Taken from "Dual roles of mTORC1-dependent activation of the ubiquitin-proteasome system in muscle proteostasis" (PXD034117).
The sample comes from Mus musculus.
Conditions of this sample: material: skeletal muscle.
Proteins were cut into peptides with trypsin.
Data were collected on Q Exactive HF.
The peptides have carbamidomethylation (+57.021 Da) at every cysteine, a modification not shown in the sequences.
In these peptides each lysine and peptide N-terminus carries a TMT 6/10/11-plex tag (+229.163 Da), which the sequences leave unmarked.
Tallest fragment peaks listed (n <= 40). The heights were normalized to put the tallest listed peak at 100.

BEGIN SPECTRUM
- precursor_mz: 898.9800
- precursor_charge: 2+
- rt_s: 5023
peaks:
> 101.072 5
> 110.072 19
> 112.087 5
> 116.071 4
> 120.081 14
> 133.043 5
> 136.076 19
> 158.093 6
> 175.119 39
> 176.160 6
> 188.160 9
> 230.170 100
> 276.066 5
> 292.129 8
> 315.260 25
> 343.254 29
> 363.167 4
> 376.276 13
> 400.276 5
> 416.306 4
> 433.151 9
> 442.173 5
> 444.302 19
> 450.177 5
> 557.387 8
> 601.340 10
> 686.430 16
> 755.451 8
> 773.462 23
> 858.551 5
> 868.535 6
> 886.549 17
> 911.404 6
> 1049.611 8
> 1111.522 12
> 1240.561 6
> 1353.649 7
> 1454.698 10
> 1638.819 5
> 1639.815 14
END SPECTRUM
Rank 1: LTLESLYQAVCDR
Certainty: 99%
Could also be: n/a
Formula: C75[13C]4H130N19[15N]O25S
Precursor error: +6.3 ppm
Matched intensity: 80%
Bond coverage: 9 of 12
Protein match: Ubiquitin carboxyl-terminal hydrolase 4 (Usp4, P35123)
Position in protein: 614-626
Protein's organism: Mus musculus
Annotation: 175.119 -> y1, 450.177 -> y3, 911.404 -> y7, 1111.522 -> y9, 1240.561 -> y10, 1353.649 -> y11, 1454.698 -> y12, 343.254 -> b1, 444.302 -> b2, 557.387 -> b3, 686.430 -> b4, 773.462 -> b5, 886.549 -> b6, 1049.611 -> b7, 158.093 -> y1-NH3, 433.151 -> y3-NH3, 755.451 -> b5-H2O, 868.535 -> b6-H2O, 315.260 -> a1, 416.306 -> a2, 858.551 -> a6, 276.066 -> internal CD, 292.129 -> internal YQ, 363.167 -> internal YQA, 101.072 -> immonium Q, 112.087 -> immonium R-NH3, 133.043 -> immonium C(cam), 136.076 -> immonium Y, 230.170 -> intact tag